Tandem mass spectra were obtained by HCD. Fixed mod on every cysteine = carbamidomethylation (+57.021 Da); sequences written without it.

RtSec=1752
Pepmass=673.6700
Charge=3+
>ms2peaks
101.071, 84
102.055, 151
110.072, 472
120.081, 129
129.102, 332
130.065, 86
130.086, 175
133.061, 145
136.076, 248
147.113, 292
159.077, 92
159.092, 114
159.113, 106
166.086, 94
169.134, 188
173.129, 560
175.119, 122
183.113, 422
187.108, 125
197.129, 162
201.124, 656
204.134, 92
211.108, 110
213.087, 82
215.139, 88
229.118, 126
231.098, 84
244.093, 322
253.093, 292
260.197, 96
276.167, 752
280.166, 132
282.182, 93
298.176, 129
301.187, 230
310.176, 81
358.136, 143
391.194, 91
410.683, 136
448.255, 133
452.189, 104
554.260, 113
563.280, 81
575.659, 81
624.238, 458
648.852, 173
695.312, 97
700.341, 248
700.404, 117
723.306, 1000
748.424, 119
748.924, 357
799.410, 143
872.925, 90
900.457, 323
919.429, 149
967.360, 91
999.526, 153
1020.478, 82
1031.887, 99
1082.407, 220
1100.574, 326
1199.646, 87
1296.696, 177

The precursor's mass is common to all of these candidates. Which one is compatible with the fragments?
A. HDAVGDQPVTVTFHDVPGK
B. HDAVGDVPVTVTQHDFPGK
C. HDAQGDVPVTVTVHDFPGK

C.

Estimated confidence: high
Identified fragments: 147.113 is y(1) | 204.134 is y(2) | 301.187 is y(3) | 448.255 is y(4) | 563.280 is y(5) | 700.341 is y(6) | 799.410 is y(7) | 900.457 is y(8) | 999.526 is y(9) | 1100.574 is y(10) | 1199.646 is y(11) | 1296.696 is y(12) | 648.852 is y(12)++ | 253.093 is b(2) | 452.189 is b(4) | 624.238 is b(6) | 723.306 is b(7) | 410.683 is b(8)++ | 919.429 is b(9) | 1020.478 is b(10) | 129.102 is y(1)-H2O | 130.086 is y(1)-NH3 | 187.108 is y(2)-NH3 | 695.312 is a(7) | 169.134 is internal VP-CO | 173.129 is internal VT-CO | 183.113 is internal VT-H2O | 197.129 is internal VP | 201.124 is internal VT | 280.166 is internal PVT-H2O | 298.176 is internal PVT | 101.071 is imm(Q) | 110.072 is imm(H) | 120.081 is imm(F)